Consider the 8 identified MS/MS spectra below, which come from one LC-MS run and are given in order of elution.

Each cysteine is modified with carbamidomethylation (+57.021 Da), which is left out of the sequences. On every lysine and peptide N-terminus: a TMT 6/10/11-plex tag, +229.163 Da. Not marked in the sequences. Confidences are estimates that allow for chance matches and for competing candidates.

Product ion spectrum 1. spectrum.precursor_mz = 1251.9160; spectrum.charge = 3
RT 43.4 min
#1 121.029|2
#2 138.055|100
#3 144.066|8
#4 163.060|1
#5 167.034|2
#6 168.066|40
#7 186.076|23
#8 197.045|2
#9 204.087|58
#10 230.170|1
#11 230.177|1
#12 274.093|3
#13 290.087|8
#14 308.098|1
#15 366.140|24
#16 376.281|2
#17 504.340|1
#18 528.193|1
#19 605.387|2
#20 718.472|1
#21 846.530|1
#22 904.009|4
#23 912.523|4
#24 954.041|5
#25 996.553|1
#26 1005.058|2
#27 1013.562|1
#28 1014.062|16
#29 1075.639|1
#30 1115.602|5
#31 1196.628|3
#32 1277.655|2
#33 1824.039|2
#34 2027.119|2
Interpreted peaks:
m/z 138.055: ox HexNAc fragment
m/z 144.066: ox HexNAc fragment
m/z 168.066: ox HexNAc-2H2O
m/z 186.076: ox HexNAc-H2O
m/z 204.087: ox HexNAc
m/z 230.170: cleaved tag
m/z 290.087: ox NeuGc-H2O
m/z 308.098: ox NeuGc
m/z 366.140: ox HexHexNAc
m/z 376.281: y1
m/z 504.340: y2
m/z 528.193: ox Hex2HexNAc
m/z 605.387: y3
m/z 718.472: y4
m/z 846.530: y5
m/z 912.523: Y0++
m/z 1014.062: Y1++
m/z 1075.639: y7
m/z 1115.602: Y2++
m/z 1196.628: Y3++
m/z 1277.655: Y4++
m/z 1824.039: Y0
m/z 2027.119: Y1
Ranking:
* YLNETQQLTQK plus an N-glycan near 1930 Da; its composition is open (fairly confident, 90%)

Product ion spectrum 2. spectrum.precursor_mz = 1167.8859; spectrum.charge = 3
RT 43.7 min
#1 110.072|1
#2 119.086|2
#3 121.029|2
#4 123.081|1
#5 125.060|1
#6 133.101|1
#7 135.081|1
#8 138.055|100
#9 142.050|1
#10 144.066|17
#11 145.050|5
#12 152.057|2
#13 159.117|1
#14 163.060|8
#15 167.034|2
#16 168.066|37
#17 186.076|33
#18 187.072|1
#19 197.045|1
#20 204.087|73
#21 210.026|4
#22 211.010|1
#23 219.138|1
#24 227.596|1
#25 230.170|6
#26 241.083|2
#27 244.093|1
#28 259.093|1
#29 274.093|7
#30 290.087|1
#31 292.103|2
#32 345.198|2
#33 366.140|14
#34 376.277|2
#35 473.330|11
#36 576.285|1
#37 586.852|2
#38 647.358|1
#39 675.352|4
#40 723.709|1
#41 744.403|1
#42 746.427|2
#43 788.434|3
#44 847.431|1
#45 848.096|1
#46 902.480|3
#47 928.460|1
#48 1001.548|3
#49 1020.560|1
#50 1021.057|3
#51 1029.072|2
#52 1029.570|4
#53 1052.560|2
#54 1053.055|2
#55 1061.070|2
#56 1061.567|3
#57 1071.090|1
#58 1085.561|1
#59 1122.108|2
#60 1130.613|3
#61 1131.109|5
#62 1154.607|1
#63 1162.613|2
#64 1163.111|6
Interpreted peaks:
m/z 138.055: ox HexNAc fragment
m/z 144.066: ox HexNAc fragment
m/z 168.066: ox HexNAc-2H2O
m/z 186.076: ox HexNAc-H2O
m/z 204.087: ox HexNAc
m/z 230.170: cleaved tag
m/z 345.198: b1
m/z 366.140: ox HexHexNAc
m/z 376.277: y1
m/z 473.330: y2
m/z 576.285: b4
m/z 647.358: a5
m/z 675.352: b5
m/z 746.427: y5
m/z 788.434: b6
m/z 902.480: b7
m/z 1001.548: b8
m/z 1061.070: Y0++
m/z 1061.567: Y0++ iso1
m/z 1162.613: Y1++
m/z 1163.111: Y1++ iso1
Ranking:
* DSSGVINVM(ox)LNGSEPK, glycosylated (about 1379 Da of glycan, composition uncertain), taking the precursor as the M+2 isotope peak (fairly confident, 90%)

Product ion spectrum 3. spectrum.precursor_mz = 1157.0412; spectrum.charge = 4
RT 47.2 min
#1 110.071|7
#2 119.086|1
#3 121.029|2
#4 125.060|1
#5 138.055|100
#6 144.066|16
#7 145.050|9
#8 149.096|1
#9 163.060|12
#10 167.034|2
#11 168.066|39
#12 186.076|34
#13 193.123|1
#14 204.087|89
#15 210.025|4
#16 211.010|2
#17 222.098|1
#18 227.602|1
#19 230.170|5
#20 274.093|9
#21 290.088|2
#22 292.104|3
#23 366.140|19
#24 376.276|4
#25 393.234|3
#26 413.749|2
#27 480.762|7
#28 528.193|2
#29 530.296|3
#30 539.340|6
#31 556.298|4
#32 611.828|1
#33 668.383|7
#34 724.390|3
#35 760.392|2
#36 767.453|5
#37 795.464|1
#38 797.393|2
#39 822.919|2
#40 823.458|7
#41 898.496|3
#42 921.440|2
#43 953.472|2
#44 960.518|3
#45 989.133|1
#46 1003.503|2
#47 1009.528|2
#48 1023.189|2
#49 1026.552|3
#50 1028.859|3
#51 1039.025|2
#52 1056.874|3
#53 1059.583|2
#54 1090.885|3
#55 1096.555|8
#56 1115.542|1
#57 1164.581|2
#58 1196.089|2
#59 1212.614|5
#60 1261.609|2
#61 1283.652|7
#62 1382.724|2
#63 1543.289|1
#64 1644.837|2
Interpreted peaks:
m/z 110.071: immonium H
m/z 138.055: ox HexNAc fragment
m/z 144.066: ox HexNAc fragment
m/z 168.066: ox HexNAc-2H2O
m/z 186.076: ox HexNAc-H2O
m/z 204.087: ox HexNAc
m/z 230.170: cleaved tag
m/z 366.140: ox HexHexNAc
m/z 376.276: y1
m/z 393.234: b1
m/z 480.762: b6++
m/z 528.193: ox Hex2HexNAc
m/z 530.296: b7++
m/z 539.340: y2
m/z 556.298: b2
m/z 611.828: b8++
m/z 668.383: y3
m/z 724.390: b4
m/z 760.392: y11++
m/z 767.453: y4
m/z 795.464: a5
m/z 823.458: b5
m/z 898.496: y5
m/z 960.518: b6
m/z 1009.528: y6-NH3
m/z 1026.552: y6
m/z 1028.859: Y0+++
m/z 1059.583: b7
m/z 1096.555: Y1+++
m/z 1212.614: y8
m/z 1283.652: y9
m/z 1382.724: y10
Ranking:
* YYPAVHVYANGTHVAGEQMVEYK with an N-glycan of about 1541 Da, composition not settled (fairly confident, 90%)

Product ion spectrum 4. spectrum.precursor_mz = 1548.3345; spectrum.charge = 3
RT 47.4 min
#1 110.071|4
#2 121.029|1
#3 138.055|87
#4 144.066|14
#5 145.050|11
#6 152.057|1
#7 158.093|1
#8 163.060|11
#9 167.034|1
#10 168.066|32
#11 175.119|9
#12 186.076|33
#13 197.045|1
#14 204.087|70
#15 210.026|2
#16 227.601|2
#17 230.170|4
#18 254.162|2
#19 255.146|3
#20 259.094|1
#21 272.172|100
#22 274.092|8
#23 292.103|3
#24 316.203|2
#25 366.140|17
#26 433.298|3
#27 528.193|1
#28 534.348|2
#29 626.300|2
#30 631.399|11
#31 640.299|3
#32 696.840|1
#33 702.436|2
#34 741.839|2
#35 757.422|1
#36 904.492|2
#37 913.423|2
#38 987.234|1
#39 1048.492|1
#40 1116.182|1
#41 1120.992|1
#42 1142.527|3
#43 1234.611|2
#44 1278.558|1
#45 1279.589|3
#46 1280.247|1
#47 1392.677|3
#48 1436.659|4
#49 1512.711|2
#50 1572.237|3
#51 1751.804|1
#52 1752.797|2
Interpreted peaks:
m/z 110.071: immonium H
m/z 138.055: ox HexNAc fragment
m/z 144.066: ox HexNAc fragment
m/z 158.093: y1-NH3
m/z 168.066: ox HexNAc-2H2O
m/z 175.119: y1
m/z 186.076: ox HexNAc-H2O
m/z 204.087: ox HexNAc
m/z 230.170: cleaved tag
m/z 254.162: y2-H2O
m/z 255.146: y2-NH3
m/z 272.172: y2
m/z 366.140: ox HexHexNAc
m/z 528.193: ox Hex2HexNAc
m/z 757.422: y7
m/z 904.492: y8
m/z 1048.492: Y1+++
m/z 1116.182: Y2+++
m/z 1234.611: y11
m/z 1436.659: y13
m/z 1572.237: Y1++
m/z 1751.804: y15
m/z 1752.797: y15 iso1
Ranking:
* HNNDTQHIWESDSNEFSVIADPR with an N-glycan of about 1703 Da, composition not settled (fairly confident, 90%)

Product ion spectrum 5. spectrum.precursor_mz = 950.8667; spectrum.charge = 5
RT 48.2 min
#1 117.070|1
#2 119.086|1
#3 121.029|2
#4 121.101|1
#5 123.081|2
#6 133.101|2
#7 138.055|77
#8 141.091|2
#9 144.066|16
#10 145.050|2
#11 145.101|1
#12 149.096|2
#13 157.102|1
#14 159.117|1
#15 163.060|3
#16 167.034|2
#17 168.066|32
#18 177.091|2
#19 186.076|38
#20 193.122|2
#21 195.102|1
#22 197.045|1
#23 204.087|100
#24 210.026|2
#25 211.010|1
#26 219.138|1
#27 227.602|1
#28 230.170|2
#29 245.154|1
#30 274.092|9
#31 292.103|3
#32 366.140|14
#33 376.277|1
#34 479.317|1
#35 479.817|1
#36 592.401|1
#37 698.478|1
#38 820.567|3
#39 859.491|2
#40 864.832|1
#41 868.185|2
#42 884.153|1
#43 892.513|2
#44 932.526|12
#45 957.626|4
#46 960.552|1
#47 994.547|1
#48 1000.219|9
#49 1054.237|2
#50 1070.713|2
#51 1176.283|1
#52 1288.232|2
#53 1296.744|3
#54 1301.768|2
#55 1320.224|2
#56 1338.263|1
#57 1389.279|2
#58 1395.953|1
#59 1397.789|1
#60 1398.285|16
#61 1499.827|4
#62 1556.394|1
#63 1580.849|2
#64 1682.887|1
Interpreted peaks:
m/z 138.055: ox HexNAc fragment
m/z 144.066: ox HexNAc fragment
m/z 168.066: ox HexNAc-2H2O
m/z 186.076: ox HexNAc-H2O
m/z 204.087: ox HexNAc
m/z 230.170: cleaved tag
m/z 274.092: ox NeuAc-H2O
m/z 292.103: ox NeuAc
m/z 366.140: ox HexHexNAc
m/z 376.277: y1
m/z 479.317: y4++
m/z 479.817: y4++ iso1
m/z 592.401: y6++
m/z 698.478: y8++
m/z 820.567: y3
m/z 864.832: Y0+++
m/z 932.526: Y1+++
m/z 957.626: y4
m/z 1000.219: Y2+++
m/z 1054.237: Y3+++
m/z 1070.713: y5
m/z 1296.744: Y0++
m/z 1395.953: y8
m/z 1398.285: Y1++
m/z 1499.827: Y2++
m/z 1580.849: Y3++
Ranking:
* FTCNQTTDVIIIHSKK carrying about 2158 Da of N-glycan of unsettled composition (fairly confident, 90%)

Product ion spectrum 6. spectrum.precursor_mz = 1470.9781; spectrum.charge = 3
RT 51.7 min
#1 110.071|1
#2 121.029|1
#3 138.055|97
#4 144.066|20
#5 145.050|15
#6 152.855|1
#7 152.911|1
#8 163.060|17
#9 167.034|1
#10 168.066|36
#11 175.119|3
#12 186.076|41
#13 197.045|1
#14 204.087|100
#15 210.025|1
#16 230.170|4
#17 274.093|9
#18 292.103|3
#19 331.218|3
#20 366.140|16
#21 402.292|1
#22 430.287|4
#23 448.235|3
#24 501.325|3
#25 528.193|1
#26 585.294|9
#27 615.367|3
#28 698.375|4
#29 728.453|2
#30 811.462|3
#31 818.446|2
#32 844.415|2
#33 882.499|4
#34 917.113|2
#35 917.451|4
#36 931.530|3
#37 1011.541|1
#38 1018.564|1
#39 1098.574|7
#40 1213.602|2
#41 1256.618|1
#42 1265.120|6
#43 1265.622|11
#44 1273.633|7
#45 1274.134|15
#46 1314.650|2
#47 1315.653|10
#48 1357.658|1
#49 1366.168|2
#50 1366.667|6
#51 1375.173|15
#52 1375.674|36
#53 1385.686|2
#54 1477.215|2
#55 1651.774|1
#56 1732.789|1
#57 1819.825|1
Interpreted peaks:
m/z 110.071: immonium H
m/z 138.055: ox HexNAc fragment
m/z 144.066: ox HexNAc fragment
m/z 168.066: ox HexNAc-2H2O
m/z 175.119: y1
m/z 186.076: ox HexNAc-H2O
m/z 204.087: ox HexNAc
m/z 230.170: cleaved tag
m/z 331.218: b1
m/z 366.140: ox HexHexNAc
m/z 402.292: a2
m/z 430.287: b2
m/z 448.235: y3
m/z 501.325: b3
m/z 528.193: ox Hex2HexNAc
m/z 585.294: y4
m/z 615.367: b4
m/z 698.375: y5
m/z 728.453: b5
m/z 811.462: y6
m/z 882.499: y7
m/z 917.113: Y1+++
m/z 917.451: Y1+++ iso1
m/z 1011.541: y8
m/z 1098.574: y9
m/z 1213.602: y10
m/z 1273.633: Y0++
m/z 1274.134: Y0++ iso1
m/z 1314.650: y11
m/z 1315.653: b11-H2O
m/z 1375.173: Y1++
m/z 1375.674: Y1++ iso1
m/z 1385.686: y12
Ranking:
* TVANLSGCEATDSEALIHCLR, glycosylated (about 1865 Da of glycan, composition uncertain) (fairly confident, 90%)

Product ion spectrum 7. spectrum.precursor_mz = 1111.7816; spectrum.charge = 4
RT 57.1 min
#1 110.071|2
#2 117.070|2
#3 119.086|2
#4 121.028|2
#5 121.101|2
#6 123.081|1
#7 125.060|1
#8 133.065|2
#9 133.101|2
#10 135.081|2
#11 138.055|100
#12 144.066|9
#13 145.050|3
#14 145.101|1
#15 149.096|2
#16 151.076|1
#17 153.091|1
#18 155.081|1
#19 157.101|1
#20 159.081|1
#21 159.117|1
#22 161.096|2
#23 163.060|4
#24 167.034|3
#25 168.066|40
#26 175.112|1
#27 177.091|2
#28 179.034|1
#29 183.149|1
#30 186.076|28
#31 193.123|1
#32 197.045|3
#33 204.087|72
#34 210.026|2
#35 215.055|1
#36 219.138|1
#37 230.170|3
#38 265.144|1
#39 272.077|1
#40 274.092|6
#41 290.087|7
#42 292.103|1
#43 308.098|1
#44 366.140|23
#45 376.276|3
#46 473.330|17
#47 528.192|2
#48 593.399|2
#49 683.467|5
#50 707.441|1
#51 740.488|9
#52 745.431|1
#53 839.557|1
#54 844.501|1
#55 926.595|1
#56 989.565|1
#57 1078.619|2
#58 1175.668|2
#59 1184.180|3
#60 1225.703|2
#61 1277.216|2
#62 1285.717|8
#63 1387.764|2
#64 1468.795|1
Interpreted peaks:
m/z 110.071: immonium H
m/z 138.055: ox HexNAc fragment
m/z 144.066: ox HexNAc fragment
m/z 155.081: GP internal
m/z 168.066: ox HexNAc-2H2O
m/z 186.076: ox HexNAc-H2O
m/z 204.087: ox HexNAc
m/z 230.170: cleaved tag
m/z 366.140: ox HexHexNAc
m/z 376.276: y1
m/z 473.330: y2
m/z 528.192: ox Hex2HexNAc
m/z 593.399: b3
m/z 683.467: y4
m/z 707.441: b4
m/z 740.488: y5
m/z 839.557: y6
m/z 926.595: y7
m/z 1184.180: Y0++
m/z 1285.717: Y1++
Ranking:
* LHINYNNLTESVGPLPK carrying about 2077 Da of N-glycan of unsettled composition (fairly confident, 90%)

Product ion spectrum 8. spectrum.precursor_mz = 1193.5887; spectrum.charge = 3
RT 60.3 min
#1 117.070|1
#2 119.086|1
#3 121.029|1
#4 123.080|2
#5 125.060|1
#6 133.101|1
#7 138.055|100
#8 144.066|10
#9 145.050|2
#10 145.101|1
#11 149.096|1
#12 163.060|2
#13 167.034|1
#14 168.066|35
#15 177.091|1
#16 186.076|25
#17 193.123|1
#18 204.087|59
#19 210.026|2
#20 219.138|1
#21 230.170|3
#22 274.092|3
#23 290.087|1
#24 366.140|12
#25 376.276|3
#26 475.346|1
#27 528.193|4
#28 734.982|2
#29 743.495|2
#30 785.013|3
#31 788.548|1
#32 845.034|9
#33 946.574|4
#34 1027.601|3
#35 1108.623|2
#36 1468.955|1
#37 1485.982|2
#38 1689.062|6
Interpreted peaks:
m/z 138.055: ox HexNAc fragment
m/z 144.066: ox HexNAc fragment
m/z 168.066: ox HexNAc-2H2O
m/z 186.076: ox HexNAc-H2O
m/z 204.087: ox HexNAc
m/z 230.170: cleaved tag
m/z 366.140: ox HexHexNAc
m/z 376.276: y1
m/z 475.346: y2
m/z 528.193: ox Hex2HexNAc
m/z 743.495: Y0++
m/z 788.548: y5
m/z 845.034: Y1++
m/z 946.574: Y2++
m/z 1027.601: Y3++
m/z 1108.623: Y4++
m/z 1485.982: Y0
m/z 1689.062: Y1
Ranking:
* QLNISLLVK, glycosylated (about 2093 Da of glycan, composition uncertain) (fairly confident, 90%)

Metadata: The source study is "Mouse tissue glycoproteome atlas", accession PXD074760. Origin (species): Mus musculus. This study builds a tissue-resolved N-glycoproteome and proteome atlas of adult male and female C57BL/6N mice across 19 tissues to find sex-linked glycosylation differences. For each tissue, digests from five male and five female mice plus a pooled reference were TMT11plex-labelled, then analysed as HILIC-enriched glycopeptide and unenriched peptide fractions. Conditions of this sample: strain: C57BL/6N; material: small intestine; extract: glycopeptide enriched (ZIC-HILIC); sex: 5 male and 5 female mice plus pooled reference in one TMT set. Digest: trypsin. Fragment spectra were generated by HCD and measured on Orbitrap Exploris 240.